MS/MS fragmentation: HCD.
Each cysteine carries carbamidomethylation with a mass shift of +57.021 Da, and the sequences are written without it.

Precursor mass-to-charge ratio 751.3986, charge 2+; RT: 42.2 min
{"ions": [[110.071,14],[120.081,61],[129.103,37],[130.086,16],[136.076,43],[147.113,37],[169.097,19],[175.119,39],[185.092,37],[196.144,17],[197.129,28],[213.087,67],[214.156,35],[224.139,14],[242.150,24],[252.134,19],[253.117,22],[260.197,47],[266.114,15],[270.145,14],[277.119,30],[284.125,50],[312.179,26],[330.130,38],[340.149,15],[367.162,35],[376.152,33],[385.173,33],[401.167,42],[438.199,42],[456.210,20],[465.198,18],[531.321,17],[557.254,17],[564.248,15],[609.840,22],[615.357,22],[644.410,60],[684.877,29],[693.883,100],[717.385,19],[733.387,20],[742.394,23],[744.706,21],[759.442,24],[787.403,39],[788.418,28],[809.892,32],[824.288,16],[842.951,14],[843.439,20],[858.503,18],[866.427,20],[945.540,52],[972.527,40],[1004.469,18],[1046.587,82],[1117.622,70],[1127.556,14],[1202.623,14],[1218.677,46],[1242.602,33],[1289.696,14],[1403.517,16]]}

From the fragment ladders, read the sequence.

Precursor m/z 751.3986 at 2+ works out to 1500.783 Da neutral mass.

The y series is read from the C-terminus and starts from water plus a proton (19.018):
y1 147.113: +128.095 = K
y2 260.197: +113.084 = L/I
y4 531.321: +271.124 = a gap that could be D + R
y5 644.410: +113.089 = L/I
y6 759.442: +115.032 = D
y7 858.503: +99.061 = V
y8 945.540: +87.037 = S
y9 1046.587: +101.047 = T
y10 1117.622: +71.035 = A
y11 1218.677: +101.055 = T
y12 1289.696: +71.019 = A
Beyond the last y ion, up to the whole peptide (MH+): 212.09 = a gap that could be D + P

Starting from a proton (1.007), the b series reads from the N-terminus:
b2 213.087: +212.080 = a gap that could be D + P
b3 284.125: +71.038 = A
b4 385.173: +101.048 = T
b5 456.210: +71.037 = A
b6 557.254: +101.044 = T
b? 1242.602: +685.348 = a gap that this step does not resolve
Beyond the last b ion, up to the whole peptide (MH+, less water): 241.18 = a gap that could be K + L/I

That gives [gap 212.080]ATATSVDL[gap 271.124]LK; these steps do not settle the rest. Any L could be I.

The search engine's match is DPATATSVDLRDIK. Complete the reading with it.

The gap of 212.080 is DP, calculated 212.080.
The gap of 271.124 is RD, calculated 271.128.
The peptide's calculated mass is 1500.778 Da.

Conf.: 99%
Matched peaks: 693.883: y13++ | 1046.587: y9 | 1117.622: y10 | 213.087: b2 | 644.410: y5 | 945.540: y8 | 284.125: b3 | 260.197: y2 | 1218.677: y11 | 438.199: b5-H2O | 185.092: a2 | 129.103: y1-H2O | 147.113: y1 | 367.162: b4-H2O | 385.173: b4 | 1242.602: b12 | 684.877: y13-H2O++ | 759.442: y6 | 742.394: precursor-H2O++ | 609.840: y11++ | 456.210: b5 | 252.134: internal PAT-H2O | 169.097: internal PA | 858.503: y7 | 531.321: y4 | 557.254: b6 | 130.086: y1-NH3 | 266.114: b3-H2O | 1289.696: y12 | 270.145: internal PAT